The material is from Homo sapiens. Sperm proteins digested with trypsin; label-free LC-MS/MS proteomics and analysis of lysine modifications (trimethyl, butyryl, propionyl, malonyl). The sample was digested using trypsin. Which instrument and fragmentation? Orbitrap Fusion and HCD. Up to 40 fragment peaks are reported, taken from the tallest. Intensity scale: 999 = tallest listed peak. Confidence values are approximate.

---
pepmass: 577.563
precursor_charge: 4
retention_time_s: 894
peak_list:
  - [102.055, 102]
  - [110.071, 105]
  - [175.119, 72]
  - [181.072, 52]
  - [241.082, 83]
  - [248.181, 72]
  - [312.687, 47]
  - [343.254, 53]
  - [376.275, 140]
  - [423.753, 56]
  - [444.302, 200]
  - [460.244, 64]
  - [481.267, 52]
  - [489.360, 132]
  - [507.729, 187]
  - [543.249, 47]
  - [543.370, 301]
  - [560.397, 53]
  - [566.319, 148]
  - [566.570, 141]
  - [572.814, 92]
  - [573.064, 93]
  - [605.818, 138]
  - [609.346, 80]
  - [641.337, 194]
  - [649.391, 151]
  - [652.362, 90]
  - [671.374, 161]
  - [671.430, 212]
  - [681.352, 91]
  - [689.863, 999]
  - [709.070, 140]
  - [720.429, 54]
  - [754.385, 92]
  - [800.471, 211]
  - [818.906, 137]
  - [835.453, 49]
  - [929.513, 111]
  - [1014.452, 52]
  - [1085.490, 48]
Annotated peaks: 102.055 -> E immonium, 110.071 -> H immonium, 175.119 -> y1, 343.254 -> b1, 444.302 -> b2, 460.244 -> y12+++, 543.370 -> b3, 573.064 -> precursor-H2O++++, 605.818 -> y10++, 609.346 -> y5, 641.337 -> y11++, 671.430 -> b4, 681.352 -> y12-NH3++, 689.863 -> y12++, 754.385 -> y13++, 800.471 -> b5, 818.906 -> y14++, 929.513 -> b6
Candidate: [TMT6plex]-LTVQEEPATTNREPSHIR, probability 99%
Formula: C95[13C]4H164N29[15N]O33; Monoisotopic mass: 2306.2182 Da; From protein: Glutathione S-transferase C-terminal domain-containing protein (GSTCD, Q8NEC7); Position in protein: 246-263; Organism: Homo sapiens; Stretches of unproven order: T9-E13, P14-I17